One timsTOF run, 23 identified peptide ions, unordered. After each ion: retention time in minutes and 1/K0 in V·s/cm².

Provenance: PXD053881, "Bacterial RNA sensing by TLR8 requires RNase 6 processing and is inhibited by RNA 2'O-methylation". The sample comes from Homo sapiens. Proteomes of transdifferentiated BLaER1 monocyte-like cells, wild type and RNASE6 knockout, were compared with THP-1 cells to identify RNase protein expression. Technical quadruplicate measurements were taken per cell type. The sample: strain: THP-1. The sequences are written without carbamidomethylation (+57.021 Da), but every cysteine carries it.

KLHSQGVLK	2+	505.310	3.0	0.834
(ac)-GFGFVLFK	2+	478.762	87.2	0.810
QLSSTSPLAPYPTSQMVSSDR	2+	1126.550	59.9	1.203
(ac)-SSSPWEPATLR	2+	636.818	63.4	0.928
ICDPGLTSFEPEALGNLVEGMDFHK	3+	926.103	88.8	0.975
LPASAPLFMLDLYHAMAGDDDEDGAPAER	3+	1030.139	92.1	1.029
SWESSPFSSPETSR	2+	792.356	47.7	1.007
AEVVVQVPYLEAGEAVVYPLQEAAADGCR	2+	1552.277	89.5	1.449
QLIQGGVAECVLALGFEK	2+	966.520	86.0	1.148
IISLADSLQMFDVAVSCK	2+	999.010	91.6	1.154
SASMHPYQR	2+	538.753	6.5	0.871
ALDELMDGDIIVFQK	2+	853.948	84.5	1.089
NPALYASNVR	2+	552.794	21.7	0.898
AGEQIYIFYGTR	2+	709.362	64.3	0.970
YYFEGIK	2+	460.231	42.4	0.800
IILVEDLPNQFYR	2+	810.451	79.7	1.038
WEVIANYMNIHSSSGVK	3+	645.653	64.1	0.879
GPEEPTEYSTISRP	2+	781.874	35.5	0.985
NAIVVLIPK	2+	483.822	58.6	0.843
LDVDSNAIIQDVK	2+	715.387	62.6	0.985
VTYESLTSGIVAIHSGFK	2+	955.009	72.4	1.229
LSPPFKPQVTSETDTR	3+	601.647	38.6	0.830
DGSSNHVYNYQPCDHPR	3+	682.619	14.9	0.895